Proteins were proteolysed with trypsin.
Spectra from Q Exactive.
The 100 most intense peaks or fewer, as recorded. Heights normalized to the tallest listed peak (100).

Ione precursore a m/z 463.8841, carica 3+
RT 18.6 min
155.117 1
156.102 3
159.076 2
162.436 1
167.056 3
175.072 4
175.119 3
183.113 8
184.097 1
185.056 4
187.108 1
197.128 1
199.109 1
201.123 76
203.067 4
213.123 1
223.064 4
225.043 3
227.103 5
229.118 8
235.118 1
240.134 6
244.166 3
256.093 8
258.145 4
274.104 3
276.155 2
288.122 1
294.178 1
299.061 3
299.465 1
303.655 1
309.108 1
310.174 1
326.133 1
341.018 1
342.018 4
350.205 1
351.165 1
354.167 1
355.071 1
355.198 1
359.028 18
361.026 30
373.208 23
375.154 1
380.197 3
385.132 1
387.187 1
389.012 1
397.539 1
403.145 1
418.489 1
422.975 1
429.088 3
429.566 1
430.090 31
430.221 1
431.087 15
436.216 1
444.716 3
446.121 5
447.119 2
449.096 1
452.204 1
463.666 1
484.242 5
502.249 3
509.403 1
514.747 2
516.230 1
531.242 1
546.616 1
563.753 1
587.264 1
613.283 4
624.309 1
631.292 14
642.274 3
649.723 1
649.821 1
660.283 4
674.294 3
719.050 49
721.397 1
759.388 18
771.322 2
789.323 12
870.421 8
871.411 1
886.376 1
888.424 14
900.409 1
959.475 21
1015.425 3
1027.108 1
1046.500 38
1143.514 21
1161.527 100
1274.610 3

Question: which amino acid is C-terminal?
K = lysine.

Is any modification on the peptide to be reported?
None to report.

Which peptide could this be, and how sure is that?
  DLDSAEKEEPEK | 0.99

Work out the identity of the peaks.
ion	m/z
internal-SA	159.076
internal-DS-CO	175.072
internal-DS-H2O	185.056
y3²⁺	187.108
internal-EP-CO	199.109
a2	201.123
internal-DS	203.067
internal-EP	227.103
b2	229.118
internal-DSA-H2O	256.093
y2-H2O	258.145
internal-DSA	274.104
y2	276.155
b3-H2O	326.133
y3-H2O	355.198
y3	373.208
y6²⁺	380.197
internal-EKE	387.187
internal-DSAE	403.145
y7²⁺	444.716
y4-H2O	484.242
y4	502.249
y9-H2O²⁺	514.747
internal-EKEE	516.230
y5-H2O	613.283
y5	631.292
y6	759.388
y7-H2O	870.421
y7-NH3	871.411
y7	888.424
y8	959.475
y9	1046.500
y10-H2O	1143.514
y10	1161.527
y11	1274.610

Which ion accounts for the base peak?
The ion observed at m/z 1161.527 is y10. It represents the last 10 residues (DSAEKEEPEK), charge 1+.

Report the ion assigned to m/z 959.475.
The peak at m/z 959.475 is the ion y8, which here means the last 8 residues (AEKEEPEK), charge 1+.

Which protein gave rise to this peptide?
Synaptotagmin (LOC113104605, A0A6P6PMD1, Carassius auratus), residues 273 to 284; number of other genes with the same peptide: 2.